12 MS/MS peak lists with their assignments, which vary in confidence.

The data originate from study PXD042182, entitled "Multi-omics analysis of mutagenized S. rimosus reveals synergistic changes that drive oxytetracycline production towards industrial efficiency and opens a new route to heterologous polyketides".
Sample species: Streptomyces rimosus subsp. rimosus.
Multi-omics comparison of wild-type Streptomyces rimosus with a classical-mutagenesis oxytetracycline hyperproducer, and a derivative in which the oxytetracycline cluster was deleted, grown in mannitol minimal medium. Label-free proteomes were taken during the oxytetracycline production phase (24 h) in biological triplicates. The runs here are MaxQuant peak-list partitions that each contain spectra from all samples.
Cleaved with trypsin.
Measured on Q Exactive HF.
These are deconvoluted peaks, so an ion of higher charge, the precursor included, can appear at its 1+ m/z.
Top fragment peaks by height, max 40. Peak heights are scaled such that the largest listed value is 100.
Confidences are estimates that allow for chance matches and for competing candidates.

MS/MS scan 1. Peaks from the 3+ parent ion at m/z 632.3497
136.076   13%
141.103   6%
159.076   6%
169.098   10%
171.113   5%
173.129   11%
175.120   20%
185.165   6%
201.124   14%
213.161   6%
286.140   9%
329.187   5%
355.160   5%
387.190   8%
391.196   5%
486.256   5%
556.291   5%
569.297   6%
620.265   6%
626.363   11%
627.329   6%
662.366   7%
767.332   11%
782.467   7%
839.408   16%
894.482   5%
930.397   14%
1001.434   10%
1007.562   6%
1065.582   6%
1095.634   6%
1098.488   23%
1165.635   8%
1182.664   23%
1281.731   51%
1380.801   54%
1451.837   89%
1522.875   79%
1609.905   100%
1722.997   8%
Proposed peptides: {"GDLSAAVVSALERPPGTVR": "near certain"}
PTMs: none
Annotation: 175.120: y1, 626.363: y6, 782.467: y7, 1095.634: y10, 1182.664: y11, 1281.731: y12, 1380.801: y13, 1451.837: y14, 1522.875: y15, 1609.905: y16, 1722.997: y17, 286.140: b3, 894.482: y8-NH3, 1007.562: y9-NH3, 1165.635: y11-NH3, 355.160: b4-H2O, 159.076: int. SA, 171.113: int. AV, 173.129: int. LS-CO, 201.124: int. LS, 387.190: int. DLSA

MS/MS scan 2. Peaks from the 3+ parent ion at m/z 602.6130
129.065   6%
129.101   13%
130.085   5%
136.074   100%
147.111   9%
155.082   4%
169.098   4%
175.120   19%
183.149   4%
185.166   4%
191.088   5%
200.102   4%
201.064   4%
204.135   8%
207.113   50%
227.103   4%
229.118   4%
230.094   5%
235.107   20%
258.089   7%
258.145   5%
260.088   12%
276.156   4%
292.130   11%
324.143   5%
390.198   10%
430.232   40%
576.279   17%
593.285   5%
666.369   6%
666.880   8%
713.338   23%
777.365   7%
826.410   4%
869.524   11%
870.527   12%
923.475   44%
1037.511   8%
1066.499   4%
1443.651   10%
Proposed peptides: {"YAGASGDFNPIHWNEK": "near certain"}
PTMs: none
Annotation: 147.111: y1, 276.156: y2, 390.198: y3, 576.279: y4, 713.338: y5, 826.410: y6, 923.475: y7, 1037.511: y8, 1443.651: y12, 235.107: b2, 292.130: b3, 129.101: y1-H2O, 130.085: y1-NH3, 258.145: y2-H2O, 777.365: y14-H2O++, 207.113: a2, 129.065: int. AG, 200.102: int. AGA, 260.088: int. SGD, 324.143: int. HW, 136.074: imm(Y)

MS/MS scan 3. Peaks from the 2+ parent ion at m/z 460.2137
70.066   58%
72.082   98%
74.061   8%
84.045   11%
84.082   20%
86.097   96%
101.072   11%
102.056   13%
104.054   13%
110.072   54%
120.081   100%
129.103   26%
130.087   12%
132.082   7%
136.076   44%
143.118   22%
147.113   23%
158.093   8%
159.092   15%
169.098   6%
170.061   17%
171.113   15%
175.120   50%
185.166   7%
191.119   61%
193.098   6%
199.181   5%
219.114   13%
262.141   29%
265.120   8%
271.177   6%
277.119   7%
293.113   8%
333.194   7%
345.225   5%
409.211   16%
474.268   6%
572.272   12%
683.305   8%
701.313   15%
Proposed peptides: {"AFEYFDK": "near certain"}
PTMs: none
Annotation: 147.113: y1, 262.141: y2, 409.211: y3, 572.272: y4, 701.313: y5, 219.114: b2, 129.103: y1-H2O, 130.087: y1-NH3, 683.305: y5-H2O, 191.119: a2, 84.045: imm(E-H2O), 84.082: imm(K-NH3), 102.056: imm(E), 120.081: imm(F), 136.076: imm(Y)

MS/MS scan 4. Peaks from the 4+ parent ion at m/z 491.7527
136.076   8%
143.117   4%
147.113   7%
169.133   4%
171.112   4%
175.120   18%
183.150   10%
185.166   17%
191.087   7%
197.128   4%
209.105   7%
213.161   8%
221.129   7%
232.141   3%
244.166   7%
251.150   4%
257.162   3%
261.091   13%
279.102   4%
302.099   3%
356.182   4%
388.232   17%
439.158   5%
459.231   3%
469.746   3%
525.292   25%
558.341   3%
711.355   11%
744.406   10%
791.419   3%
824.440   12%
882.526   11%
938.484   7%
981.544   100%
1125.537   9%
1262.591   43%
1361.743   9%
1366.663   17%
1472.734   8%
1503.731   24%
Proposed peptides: {"IVTFHGAYHGHADNVLGR": "very likely"}
PTMs: none
Annotation: 175.120: y1, 232.141: y2, 558.341: y5, 744.406: y7, 938.484: y9, 469.746: y9++, 1366.663: y13, 1503.731: y14, 213.161: b2, 185.166: a2, 136.076: imm(Y)

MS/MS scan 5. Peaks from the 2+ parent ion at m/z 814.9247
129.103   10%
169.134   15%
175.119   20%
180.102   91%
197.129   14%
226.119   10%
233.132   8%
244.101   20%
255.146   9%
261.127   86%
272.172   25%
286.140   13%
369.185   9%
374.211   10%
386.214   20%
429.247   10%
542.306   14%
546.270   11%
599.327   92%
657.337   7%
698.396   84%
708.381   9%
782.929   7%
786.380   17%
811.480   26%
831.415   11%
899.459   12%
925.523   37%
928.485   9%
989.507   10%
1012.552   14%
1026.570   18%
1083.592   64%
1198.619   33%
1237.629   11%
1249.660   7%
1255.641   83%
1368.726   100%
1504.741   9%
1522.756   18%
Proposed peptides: {"LM(ox)LGDGTNIVGGVNPR": "near certain"}
PTMs: oxidation on M2
Annotation: 175.119: y1, 272.172: y2, 386.214: y3, 542.306: y5, 599.327: y6, 698.396: y7, 811.480: y8, 925.523: y9, 1026.570: y10, 1083.592: y11, 1198.619: y12, 1255.641: y13, 1368.726: y14, 261.127: b2, 374.211: b3, 255.146: y2-NH3, 369.185: y3-NH3, 1237.629: y13-H2O, 197.129: b2-CH4SO, 233.132: a2, 782.929: parent-CH4SO++, 286.140: int. LGD

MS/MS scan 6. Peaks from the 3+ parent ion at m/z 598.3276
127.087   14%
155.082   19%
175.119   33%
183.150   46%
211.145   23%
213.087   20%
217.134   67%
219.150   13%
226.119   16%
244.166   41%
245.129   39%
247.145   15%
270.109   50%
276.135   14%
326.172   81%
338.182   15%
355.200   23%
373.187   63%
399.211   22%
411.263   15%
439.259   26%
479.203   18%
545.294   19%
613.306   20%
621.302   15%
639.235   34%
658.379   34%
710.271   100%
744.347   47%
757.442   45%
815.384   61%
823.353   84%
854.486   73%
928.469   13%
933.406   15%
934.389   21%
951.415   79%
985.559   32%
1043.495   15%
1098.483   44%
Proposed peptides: {"QSGSQLPQLPGGLGGLQR": "toss-up"}
Annotation: 175.119: y1, 757.442: y8, 854.486: y9, 245.129: a3

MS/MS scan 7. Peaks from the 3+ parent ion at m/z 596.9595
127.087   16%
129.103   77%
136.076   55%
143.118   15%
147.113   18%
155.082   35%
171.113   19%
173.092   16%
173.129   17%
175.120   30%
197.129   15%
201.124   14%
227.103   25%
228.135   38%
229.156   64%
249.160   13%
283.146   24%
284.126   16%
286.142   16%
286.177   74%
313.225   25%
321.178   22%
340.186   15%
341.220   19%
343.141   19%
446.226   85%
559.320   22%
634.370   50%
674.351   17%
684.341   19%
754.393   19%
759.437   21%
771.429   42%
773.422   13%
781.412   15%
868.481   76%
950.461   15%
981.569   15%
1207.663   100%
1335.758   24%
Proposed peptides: {"APADFVTVDADQIPSDK": "toss-up"}
Annotation: 147.113: y1, 446.226: y4, 129.103: y1-H2O, 684.341: b7-H2O

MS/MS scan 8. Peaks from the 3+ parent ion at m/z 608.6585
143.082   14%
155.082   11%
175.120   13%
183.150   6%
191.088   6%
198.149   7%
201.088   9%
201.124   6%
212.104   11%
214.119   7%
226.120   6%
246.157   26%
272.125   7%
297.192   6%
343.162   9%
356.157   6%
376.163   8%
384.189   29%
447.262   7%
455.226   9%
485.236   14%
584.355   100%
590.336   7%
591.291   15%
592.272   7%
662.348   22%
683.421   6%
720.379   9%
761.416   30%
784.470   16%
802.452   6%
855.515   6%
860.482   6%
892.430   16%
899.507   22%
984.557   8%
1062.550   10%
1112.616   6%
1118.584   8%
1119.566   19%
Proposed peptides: {"AAAEAAVQGAEATVPLQAR": "near certain"}
PTMs: none
Annotation: 175.120: y1, 246.157: y2, 584.355: y5, 683.421: y6, 784.470: y7, 855.515: y8, 984.557: y9, 1112.616: y11, 143.082: b2, 214.119: b3, 343.162: b4, 485.236: b6, 201.088: int. AE, 201.124: int. TV, 272.125: int. AAE

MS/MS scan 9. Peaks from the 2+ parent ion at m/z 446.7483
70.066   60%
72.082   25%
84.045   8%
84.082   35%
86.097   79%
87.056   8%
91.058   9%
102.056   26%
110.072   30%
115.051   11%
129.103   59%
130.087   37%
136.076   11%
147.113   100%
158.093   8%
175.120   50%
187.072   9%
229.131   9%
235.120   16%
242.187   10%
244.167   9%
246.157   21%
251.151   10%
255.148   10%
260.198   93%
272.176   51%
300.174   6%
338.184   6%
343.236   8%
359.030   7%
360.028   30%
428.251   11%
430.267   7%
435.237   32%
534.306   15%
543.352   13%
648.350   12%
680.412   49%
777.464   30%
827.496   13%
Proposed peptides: {"DPHLSPVK": "near certain"}
PTMs: none
Annotation: 147.113: y1, 343.236: y3, 430.267: y4, 543.352: y5, 680.412: y6, 777.464: y7, 129.103: y1-H2O, 130.087: y1-NH3, 235.120: int. PH, 251.151: int. HL, 338.184: int. HLS, 435.237: int. PHLS, 70.066: imm(P), 72.082: imm(V), 84.082: imm(K-NH3), 86.097: imm(L/I), 110.072: imm(H)

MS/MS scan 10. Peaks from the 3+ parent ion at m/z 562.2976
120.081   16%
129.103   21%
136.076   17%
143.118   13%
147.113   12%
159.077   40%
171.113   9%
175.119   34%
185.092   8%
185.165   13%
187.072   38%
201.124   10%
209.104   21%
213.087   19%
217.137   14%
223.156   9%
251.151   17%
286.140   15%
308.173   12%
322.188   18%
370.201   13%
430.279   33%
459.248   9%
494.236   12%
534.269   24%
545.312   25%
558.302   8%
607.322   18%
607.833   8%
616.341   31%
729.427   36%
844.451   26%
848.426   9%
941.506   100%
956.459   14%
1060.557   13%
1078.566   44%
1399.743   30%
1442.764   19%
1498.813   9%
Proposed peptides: {"DAVAHIHPDLADAALR": "near certain"}
PTMs: none
Annotation: 175.119: y1, 430.279: y4, 616.341: y6, 729.427: y7, 844.451: y8, 941.506: y9, 1078.566: y10, 1399.743: y13, 1498.813: y14, 187.072: b2, 286.140: b3, 494.236: b5, 607.322: b6, 956.459: b9, 1060.557: y10-H2O, 159.077: a2, 143.118: int. AV-CO, 171.113: int. AV, 185.092: int. PD-CO, 209.104: int. AH, 213.087: int. PD, 223.156: int. HI-CO, 251.151: int. HI, 308.173: int. VAH, 322.188: int. AHI, 459.248: int. AHIH

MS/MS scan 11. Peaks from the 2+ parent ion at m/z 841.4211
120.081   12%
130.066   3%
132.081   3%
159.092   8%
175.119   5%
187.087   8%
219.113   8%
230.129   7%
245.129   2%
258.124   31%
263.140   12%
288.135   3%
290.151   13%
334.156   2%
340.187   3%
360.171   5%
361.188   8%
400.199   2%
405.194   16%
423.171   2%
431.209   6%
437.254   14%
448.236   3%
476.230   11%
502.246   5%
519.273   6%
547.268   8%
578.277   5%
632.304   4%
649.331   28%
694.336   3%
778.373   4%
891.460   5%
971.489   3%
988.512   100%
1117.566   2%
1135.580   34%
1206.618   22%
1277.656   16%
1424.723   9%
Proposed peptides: {"AWFAAFPLEPDVYR": "near certain"}
PTMs: none
Annotation: 175.119: y1, 437.254: y3, 649.331: y5, 778.373: y6, 891.460: y7, 988.512: y8, 1135.580: y9, 1206.618: y10, 1277.656: y11, 1424.723: y12, 258.124: b2, 405.194: b3, 476.230: b4, 547.268: b5, 694.336: b6, 632.304: y5-NH3, 971.489: y8-NH3, 1117.566: y9-H2O, 230.129: a2, 448.236: a4, 519.273: a5, 219.113: int. FA, 245.129: int. FP, 263.140: int. VY, 290.151: int. FAA, 334.156: int. WF, 340.187: int. PLE, 120.081: imm(F), 159.092: imm(W)

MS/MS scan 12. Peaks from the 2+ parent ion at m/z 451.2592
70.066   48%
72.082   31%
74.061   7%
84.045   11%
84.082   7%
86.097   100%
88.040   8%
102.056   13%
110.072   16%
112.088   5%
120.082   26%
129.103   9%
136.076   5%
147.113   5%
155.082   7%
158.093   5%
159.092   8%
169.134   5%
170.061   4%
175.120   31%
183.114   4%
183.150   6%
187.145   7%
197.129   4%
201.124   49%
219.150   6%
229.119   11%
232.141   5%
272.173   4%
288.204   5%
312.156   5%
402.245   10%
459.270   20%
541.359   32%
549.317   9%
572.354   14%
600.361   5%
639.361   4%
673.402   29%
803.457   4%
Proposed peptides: {"DLTLNIGR": "near certain"}
PTMs: none
Annotation: 175.120: y1, 232.141: y2, 459.270: y4, 572.354: y5, 673.402: y6, 229.119: b2, 158.093: y1-NH3, 312.156: b3-H2O, 88.040: a1, 201.124: a2, 74.061: imm(T), 86.097: imm(L/I), 112.088: imm(R-NH3)